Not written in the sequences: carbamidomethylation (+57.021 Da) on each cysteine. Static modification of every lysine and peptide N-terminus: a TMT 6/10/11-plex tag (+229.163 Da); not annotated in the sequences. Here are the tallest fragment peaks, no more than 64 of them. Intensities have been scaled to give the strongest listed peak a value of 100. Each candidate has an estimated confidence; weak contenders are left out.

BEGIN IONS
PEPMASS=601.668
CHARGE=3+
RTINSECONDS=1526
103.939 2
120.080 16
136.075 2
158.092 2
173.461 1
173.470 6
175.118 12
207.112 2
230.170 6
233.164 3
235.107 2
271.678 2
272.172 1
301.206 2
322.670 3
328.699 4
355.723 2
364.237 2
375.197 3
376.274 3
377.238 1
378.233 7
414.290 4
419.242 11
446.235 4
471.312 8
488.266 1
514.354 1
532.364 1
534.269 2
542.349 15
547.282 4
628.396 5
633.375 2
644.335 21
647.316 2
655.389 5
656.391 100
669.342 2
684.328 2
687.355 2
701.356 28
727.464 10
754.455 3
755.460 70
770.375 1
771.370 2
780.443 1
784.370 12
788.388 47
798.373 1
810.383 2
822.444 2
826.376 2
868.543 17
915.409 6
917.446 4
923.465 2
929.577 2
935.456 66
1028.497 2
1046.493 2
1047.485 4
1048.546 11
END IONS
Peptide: ALGANVIFSGPTAAER, probability 0.99
Mods: only the fixed ones
Formula: C77[13C]4H132N21[15N]O24
Share of listed intensity explained: 81%
Bonds covered: 14 of 15
Protein: Threo-3-hydroxyaspartate ammonia-lyase-like protein (CTHT_0051690, G0SDG4)
Protein positions: 153-168
Order not fixed by the main ion series: A14-E15
What each peak is: immonium F (120.08) | y1-NH3 (158.09) | y1 (175.12) | internal FS-CO (207.11) | tag ion (230.17) | internal FS (235.11) | b1 (301.21) | y6(2+) (322.67) | y3 (375.20) | b2 (414.29) | y4 (446.24) | b3 (471.31) | a4 (514.35) | b4 (542.35) | y5 (547.28) | a5 (628.40) | y6 (644.34) | b5 (656.39) | y7-NH3 (684.33) | y7 (701.36) | a6 (727.46) | b6 (755.46) | y8-H2O (770.38) | y8 (788.39) | b7 (868.54) | y9-H2O (917.45) | y9 (935.46) | y10 (1048.55)

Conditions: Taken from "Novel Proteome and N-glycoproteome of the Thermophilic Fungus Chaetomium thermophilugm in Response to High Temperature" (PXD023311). The sample was prepared from Thermochaetoides thermophila. Recorded for this sample: strain: CGMCC 3.17990; material: mycelium; medium: CCM medium; time: 3 days growth; temperature: 30, 50 and 55 °C mixed in one TMT set; fraction: 18. Digested with trypsin. Acquisition details: instrument Q Exactive Plus, fragmentation HCD.